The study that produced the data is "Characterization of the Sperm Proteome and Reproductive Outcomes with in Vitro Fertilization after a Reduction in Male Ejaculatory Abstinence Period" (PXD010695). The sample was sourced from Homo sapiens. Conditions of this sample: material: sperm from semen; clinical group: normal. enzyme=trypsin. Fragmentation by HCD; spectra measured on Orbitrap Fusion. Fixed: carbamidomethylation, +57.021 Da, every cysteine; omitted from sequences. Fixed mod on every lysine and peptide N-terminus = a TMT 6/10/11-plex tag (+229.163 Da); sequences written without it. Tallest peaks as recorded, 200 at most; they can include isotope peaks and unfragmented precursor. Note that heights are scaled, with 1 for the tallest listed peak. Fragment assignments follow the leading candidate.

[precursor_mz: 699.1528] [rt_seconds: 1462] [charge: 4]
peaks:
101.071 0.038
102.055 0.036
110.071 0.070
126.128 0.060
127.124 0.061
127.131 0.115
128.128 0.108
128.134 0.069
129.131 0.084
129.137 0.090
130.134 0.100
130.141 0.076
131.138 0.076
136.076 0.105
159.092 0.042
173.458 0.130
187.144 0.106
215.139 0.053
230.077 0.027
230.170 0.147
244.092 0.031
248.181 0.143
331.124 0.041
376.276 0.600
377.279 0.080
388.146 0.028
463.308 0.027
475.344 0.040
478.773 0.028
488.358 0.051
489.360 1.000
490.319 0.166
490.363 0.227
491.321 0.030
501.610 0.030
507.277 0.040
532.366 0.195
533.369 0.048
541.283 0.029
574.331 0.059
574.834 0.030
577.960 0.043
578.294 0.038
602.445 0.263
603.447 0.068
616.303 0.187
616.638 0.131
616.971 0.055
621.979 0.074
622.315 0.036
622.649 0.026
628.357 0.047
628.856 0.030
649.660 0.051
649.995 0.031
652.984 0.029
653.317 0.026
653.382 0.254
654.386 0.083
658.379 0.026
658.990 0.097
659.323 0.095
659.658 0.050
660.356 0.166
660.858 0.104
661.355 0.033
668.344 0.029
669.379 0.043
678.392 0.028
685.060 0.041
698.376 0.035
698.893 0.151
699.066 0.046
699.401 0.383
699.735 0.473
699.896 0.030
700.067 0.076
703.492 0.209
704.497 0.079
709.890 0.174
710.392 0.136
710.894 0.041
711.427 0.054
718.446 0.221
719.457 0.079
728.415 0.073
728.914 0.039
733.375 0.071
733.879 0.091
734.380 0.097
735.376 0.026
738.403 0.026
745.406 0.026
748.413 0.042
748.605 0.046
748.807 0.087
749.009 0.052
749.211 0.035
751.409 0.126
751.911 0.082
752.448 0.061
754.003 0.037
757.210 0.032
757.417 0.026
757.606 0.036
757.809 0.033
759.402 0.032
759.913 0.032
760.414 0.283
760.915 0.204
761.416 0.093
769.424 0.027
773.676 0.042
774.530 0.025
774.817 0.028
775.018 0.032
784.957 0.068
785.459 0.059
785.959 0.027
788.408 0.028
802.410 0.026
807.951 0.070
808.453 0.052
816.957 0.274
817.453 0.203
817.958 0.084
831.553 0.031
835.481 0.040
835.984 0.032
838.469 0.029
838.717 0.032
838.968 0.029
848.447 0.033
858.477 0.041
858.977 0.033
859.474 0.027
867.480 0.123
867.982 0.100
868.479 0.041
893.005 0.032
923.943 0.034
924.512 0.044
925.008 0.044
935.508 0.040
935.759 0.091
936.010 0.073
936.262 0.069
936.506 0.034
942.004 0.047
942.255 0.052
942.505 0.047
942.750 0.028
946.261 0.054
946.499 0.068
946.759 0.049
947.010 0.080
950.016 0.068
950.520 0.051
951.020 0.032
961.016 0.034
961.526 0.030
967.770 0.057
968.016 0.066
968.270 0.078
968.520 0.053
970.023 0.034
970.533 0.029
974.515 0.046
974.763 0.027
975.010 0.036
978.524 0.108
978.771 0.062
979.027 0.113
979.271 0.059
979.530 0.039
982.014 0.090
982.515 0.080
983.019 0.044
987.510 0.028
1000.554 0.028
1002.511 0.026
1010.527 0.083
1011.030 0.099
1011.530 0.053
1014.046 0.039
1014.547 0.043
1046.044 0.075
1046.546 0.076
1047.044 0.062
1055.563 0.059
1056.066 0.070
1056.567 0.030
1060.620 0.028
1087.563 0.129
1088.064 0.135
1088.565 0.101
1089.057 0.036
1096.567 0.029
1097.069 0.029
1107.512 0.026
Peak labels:
mz,ion
376.28,y(1) +K
489.36,y(2) +L
602.45,y(3) +I
703.49,y(4) +T
774.53,y(5) +A
831.55,y(6) +G
1060.62,y(8) +ND
733.38,b(4)
574.33,b(6)²⁺ +GK
660.36,b(8)²⁺ +GD
709.89,b(9)²⁺ +V
760.41,b(10)²⁺ +T
816.96,b(11)²⁺ +I
867.48,b(12)²⁺ +T
982.01,b(14)²⁺ +ND
1010.53,b(15)²⁺ +G
1046.04,b(16)²⁺ +A
1096.57,b(17)²⁺ +T
669.38,b(4)-CH4SO
751.41,b(10)-H2O²⁺
807.95,b(11)-H2O²⁺
858.48,b(12)-H2O²⁺
1087.56,b(17)-H2O²⁺
187.14,internal-TI-CO
215.14,internal-TI
230.08,internal-ND
244.09,internal-QD
331.12,internal-TND
388.15,internal-TNDG
101.07,imm Q
230.17,cleaved tag
126.13,reporter
127.12,reporter
127.13,reporter
128.13,reporter
128.13,reporter
129.13,reporter
129.14,reporter
130.13,reporter
130.14,reporter
131.14,reporter
377.28,y(1) iso1
490.36,y(2) iso1
574.83,b(6)²⁺ iso1
603.45,y(3) iso1
660.86,b(8)²⁺ iso1
661.36,b(8)²⁺ iso2
704.50,y(4) iso1
710.39,b(9)²⁺ iso1
710.89,b(9)²⁺ iso2
751.91,b(10)-H2O²⁺ iso1
760.92,b(10)²⁺ iso1
761.42,b(10)²⁺ iso2
808.45,b(11)-H2O²⁺ iso1
817.45,b(11)²⁺ iso1
817.96,b(11)²⁺ iso2
858.98,b(12)-H2O²⁺ iso1
859.47,b(12)-H2O²⁺ iso2
867.98,b(12)²⁺ iso1
868.48,b(12)²⁺ iso2
982.52,b(14)²⁺ iso1
983.02,b(14)²⁺ iso2
1011.03,b(15)²⁺ iso1
1011.53,b(15)²⁺ iso2
1046.55,b(16)²⁺ iso1
1047.04,b(16)²⁺ iso2
1088.06,b(17)-H2O²⁺ iso1
1088.57,b(17)-H2O²⁺ iso2
1089.06,b(17)-H2O²⁺ iso3
1097.07,b(17)²⁺ iso1
Best hit: M(ox)IQDGKGDVTITNDGATILK
Assignment confidence: high
Theoretical neutral mass: 2792.5562 Da
Precursor error: +9.2 ppm
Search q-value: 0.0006
Protein: T-complex protein 1 subunit delta (CCT4, P50991)
Location: 60-79
Organism: Homo sapiens
Neutral mass: 2792.582 Da
Residues the ladder does not order: M1-D4, G5-K6, G7-D8, N13-D14